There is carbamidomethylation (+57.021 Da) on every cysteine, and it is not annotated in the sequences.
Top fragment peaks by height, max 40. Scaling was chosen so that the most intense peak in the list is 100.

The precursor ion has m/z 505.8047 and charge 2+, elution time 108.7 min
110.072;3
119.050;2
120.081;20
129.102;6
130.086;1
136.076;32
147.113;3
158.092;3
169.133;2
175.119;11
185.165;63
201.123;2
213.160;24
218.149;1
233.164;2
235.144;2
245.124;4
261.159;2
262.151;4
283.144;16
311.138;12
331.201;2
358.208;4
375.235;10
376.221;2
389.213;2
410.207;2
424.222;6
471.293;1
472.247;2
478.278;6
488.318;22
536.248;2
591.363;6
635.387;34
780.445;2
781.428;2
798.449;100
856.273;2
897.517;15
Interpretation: IVYFILSR [near certain, 99%]
Modifications: none
Formula: C50H79N11O11
Error: -1.2 ppm
Backbone bonds with an ion: 7 of 7
Ion assignments:
* 798.449 = y6
* 185.165 = a2
* 635.387 = y5
* 136.076 = imm Y
* 213.160 = b2
* 488.318 = y4
* 120.081 = imm F
* 283.144 = int(YF-CO)
* 897.517 = y7
* 311.138 = int(YF)
* 175.119 = y1
* 375.235 = y3
* 424.222 = int(YFI)
* 245.124 = y2-NH3
* 358.208 = b3-H2O
* 262.151 = y2
* 158.092 = y1-NH3
* 261.159 = int(FI)
* 780.445 = y6-H2O
* 376.221 = b3
* 781.428 = y6-NH3
* 410.207 = int(VYF)
* 201.123 = int(LS)
* 233.164 = int(FI-CO)
* 471.293 = y4-NH3

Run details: Sample origin: Mus musculus. Conditions of this sample: genotype: wild type; material: spleen; extract: integral membrane fraction (carbonate-extracted); time: adult. The sample was digested using trypsin.